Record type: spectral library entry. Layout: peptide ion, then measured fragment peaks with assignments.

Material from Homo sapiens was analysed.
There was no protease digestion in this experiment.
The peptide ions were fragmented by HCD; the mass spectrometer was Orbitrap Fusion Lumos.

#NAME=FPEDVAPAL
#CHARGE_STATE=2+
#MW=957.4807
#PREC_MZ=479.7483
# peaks
110.071;10.6
120.081;64.9 F immonium
123.117;14.0
129.102;22.7
132.102;73.9 y1
133.065;6.9
133.086;9.3
136.076;39.6
141.102;13.5
143.118;8.2
149.060;8.6
155.081;7.7
157.097;11.8
157.133;15.3
159.113;15.1
166.086;55.5
169.097;32.6
169.134;8.3
173.128;52.5
178.219;19.3
183.149;8.9
185.092;10.9
185.128;8.2 y2-H2O
187.107;14.0
187.144;8.9
197.129;7.4
198.112;11.6
199.181;14.1
201.123;9.4
202.107;8.2
212.103;11.5
215.139;8.6
216.123;7.8
217.135;12.1 a2
227.103;11.4
237.123;11.9
243.134;7.4
264.176;11.7
295.165;7.2
300.192;37.5 y3
342.129;43.4 int(PED)
348.155;7.3
392.219;9.2
413.202;9.8
441.198;19.3 int(PEDV)
452.780;20.7
469.784;21.2
471.188;7.5 b4-H2O
489.196;23.5 b4
512.233;36.8 int(PEDVA)
560.272;19.0 a5
588.267;25.7 b5
614.284;14.1
624.371;17.6
631.313;22.3 a6
659.303;100.0 b6
685.318;8.9
691.298;7.6
709.309;7.9
723.440;10.3
772.456;10.8
775.342;10.4
799.400;8.0 a8
827.392;15.3 b8
$$$$
Chance of being right: 0.99

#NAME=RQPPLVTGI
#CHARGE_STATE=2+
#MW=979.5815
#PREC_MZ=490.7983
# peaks
120.065;1.9
120.081;13.5
123.117;2.6
129.102;7.0
131.082;3.6 int(TG-CO)
132.102;19.7 y1
133.086;2.8
136.076;3.2
143.118;22.3
159.076;21.0 int(TG)
171.113;3.4 y2-H2O
173.128;2.6 int(VT-CO)
177.102;1.9
178.215;1.8
183.113;3.6 int(VT-H2O)
189.123;41.5 y2
191.613;3.1
201.123;5.6 int(VT)
202.107;3.3
205.097;2.1
216.123;2.1
226.143;2.4
240.140;5.9 b4 2+
244.166;1.8
245.150;3.5
272.160;3.1 y3-H2O
282.685;3.2
284.186;2.0
284.683;7.1
285.167;15.6 b2
290.171;27.4 y3
371.229;2.3 y4-H2O
382.220;2.6 b3
384.736;10.7
387.734;10.9 b7-H2O 2+
391.743;8.4
396.740;7.1 b7 2+
402.248;3.9
407.264;2.0 int(PPLV)
416.245;5.2 b8-H2O 2+
419.056;4.3
437.066;5.3
462.283;11.2
469.956;9.1
470.289;4.1
481.792;2.7 prec-H2O 2+
564.363;8.7 a5
592.357;72.1 b5
612.385;2.0
623.314;2.6
663.430;41.1 a6
691.425;100.0 b6
696.430;5.7 y7
699.405;2.2
713.381;2.0
732.418;3.5
748.441;8.8
764.477;14.5 a7
774.463;8.7 b7-H2O
792.473;39.6 b7
805.466;2.7
821.496;3.3 a8
832.437;3.6
849.494;25.1 b8
$$$$
Chance of being right: 0.99

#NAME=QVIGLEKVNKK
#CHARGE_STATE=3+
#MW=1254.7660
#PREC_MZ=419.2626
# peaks
110.071;24.3
120.081;15.6
127.087;11.8
129.102;100.0 y1-H2O
130.086;22.3 y1-NH3
136.076;67.7
141.102;8.9
143.118;30.4
145.097;13.6
147.113;30.9 y1
149.023;20.9
155.081;12.2
156.077;12.8
158.092;10.8
165.055;6.2
171.113;6.3
173.092;10.0
178.215;11.1
182.081;8.1
182.129;15.2
183.113;31.9
193.097;6.7
200.140;14.0 a2
210.124;10.0 b2-H2O
221.092;6.2
223.108;7.2
226.119;15.0
229.118;14.0
240.134;11.4
243.146;8.2
261.156;10.9
364.227;8.2 y6-H2O 2+
380.229;15.8 b4-H2O
389.251;9.1 y3
407.256;10.8
409.730;11.3
413.260;24.3 prec-H2O 3+
416.258;7.5
449.280;9.8 y8-H2O 2+
458.285;61.5 y8 2+
480.262;8.4
488.320;17.1 y4
493.315;6.2 b5-H2O
503.294;15.6
514.826;29.1 y9 2+
527.312;7.0
536.644;10.2
541.304;11.2
541.807;12.7
570.304;10.0
592.328;9.2
616.414;11.7 y5
618.322;20.6
622.356;7.0 b6-H2O
659.375;8.4
675.342;41.9
690.353;6.7
735.932;8.6
745.459;20.8 y6
793.457;7.1
821.457;6.0
831.505;6.8
915.562;9.5 y8
936.488;8.3
$$$$
Chance of being right: 0.98

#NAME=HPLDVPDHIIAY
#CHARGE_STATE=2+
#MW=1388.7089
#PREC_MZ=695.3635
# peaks
110.071;25.1 H immonium
120.081;4.0
129.102;5.5
136.076;17.5 Y immonium
182.081;3.9 y1
185.129;4.7 int(IA)
187.072;3.6
226.118;3.5
235.119;18.7 b2
253.118;4.2 y2
326.171;3.3 int(PLD)
330.193;3.0 b3-H2O
334.144;3.5
339.185;2.5
356.193;4.5
387.693;7.8 b7 2+
433.219;7.4
442.224;20.0
444.236;5.2
445.220;2.6 b4-H2O
447.217;35.3 b8-H2O 2+
456.222;100.0 b8 2+
463.230;5.5 b4
476.260;2.7
477.264;6.4
489.760;3.3
498.768;5.3
503.759;17.5 b9-H2O 2+
512.764;33.4 b9 2+
555.310;2.5
560.301;10.9 b10-H2O 2+
562.298;6.6 b5
569.307;12.6 b10 2+
576.315;2.7 int(PDHII)
578.312;5.6 y10 2+
595.820;3.5 b11-H2O 2+
596.321;4.0 b11-H2O 2+ iso1
598.266;5.3
604.825;5.4 b11 2+
647.349;4.2 int(PDHIIA)
676.856;2.9
677.324;3.9
677.380;11.3
686.359;4.0 prec-H2O 2+
711.350;5.4
718.389;3.4
756.368;11.3 b7-H2O
774.378;26.5 b7
782.388;6.5
790.412;3.8
828.427;3.9 y7
847.433;4.3
887.460;4.3
893.427;14.3 b8-H2O
911.436;26.0 b8
918.465;2.8
927.492;2.5 y8
975.488;5.7
982.468;2.8
1000.543;3.0
1024.523;4.6 b9
1039.489;6.7
1155.615;3.3 y10
1252.658;5.4 y11
$$$$
Chance of being right: 0.99

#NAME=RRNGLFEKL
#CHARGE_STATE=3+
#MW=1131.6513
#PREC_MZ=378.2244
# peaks
110.071;34.7
120.081;69.2 F immonium
129.102;100.0
132.102;32.4 y1
136.076;33.7
147.112;5.8
166.086;8.6
183.149;6.5
193.138;5.5
202.108;8.5
231.124;11.7
240.134;17.4
242.640;8.1 b4 2+
243.147;16.0
253.166;20.5
254.161;5.8
256.161;9.1
260.196;5.9 y2
262.668;5.7
268.140;8.6
270.193;9.4
271.177;5.5
285.185;20.2
288.203;22.8
299.183;18.1 b5 2+
303.180;42.4
317.177;18.5
319.211;5.4
340.531;8.1
340.540;8.1
358.719;50.1
361.234;6.7
367.209;8.3
372.222;10.7 prec-H2O 3+
372.550;8.0 prec-NH3 3+
372.716;29.1 b6 2+
381.719;6.0
387.272;16.4
401.287;32.3
405.239;12.6
419.238;28.7
423.241;67.9
428.725;8.0 b7-NH3 2+
437.238;54.7 b7 2+
444.293;7.6
445.751;26.8
446.246;32.1
467.247;15.7 b4-NH3
468.293;13.0
480.295;9.8
486.770;8.9
496.287;33.4
500.356;35.5
501.286;35.5 b8 2+
501.353;9.4
510.288;30.5
552.336;6.9
580.331;24.1 b5-NH3
605.350;5.3
628.364;6.0
633.347;14.2
727.399;14.0 b6-NH3
828.448;8.6
856.442;9.4 b7-NH3
$$$$
Chance of being right: 0.99

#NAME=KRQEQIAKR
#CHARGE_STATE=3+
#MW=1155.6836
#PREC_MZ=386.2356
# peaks
111.117;10.0
129.102;36.2
150.555;6.5
150.570;13.0
150.578;13.8
150.592;5.1
175.119;38.5 y1
185.103;5.7
195.113;5.6
244.171;6.9 y4 2+
248.045;10.6
249.145;9.5
252.092;5.2
257.658;4.9
262.651;5.2 b4-H2O 2+
263.142;5.9 b4-NH3 2+
268.177;10.3 b2-NH3
271.656;11.1 b4 2+
280.169;12.3
285.203;4.8 b2
299.194;5.5
299.686;9.4 y5-NH3 2+
303.214;17.8 y2
304.661;5.2
309.653;5.9
313.174;6.9
318.166;6.6
318.659;7.0
327.078;33.8
327.171;32.3 b5-NH3 2+
335.685;9.1 b5 2+
340.144;8.0
353.835;5.9
357.224;6.6 y3-NH3
368.842;9.5
368.882;4.9
369.125;25.7
369.717;11.2
371.841;15.0
374.251;100.0 y3
374.883;18.8
375.220;19.6
378.228;20.2
380.559;30.0 prec-NH3 3+
384.235;5.8
389.845;33.2
396.234;5.7 b3-NH3
403.787;12.6
403.863;5.5
414.210;5.0 int(RQE)
439.844;6.7
487.335;52.1 y4
497.285;5.5
497.320;10.6
506.289;16.1 y8-NH3 2+
514.802;21.4 y8 2+
524.294;5.4 b4-H2O
525.277;16.3 b4-NH3
542.307;14.9 b4
559.331;5.7
598.367;9.3 y5-NH3
615.394;8.8 y5
653.336;17.1 b5-NH3
670.363;21.9 b5
$$$$
Chance of being right: 0.99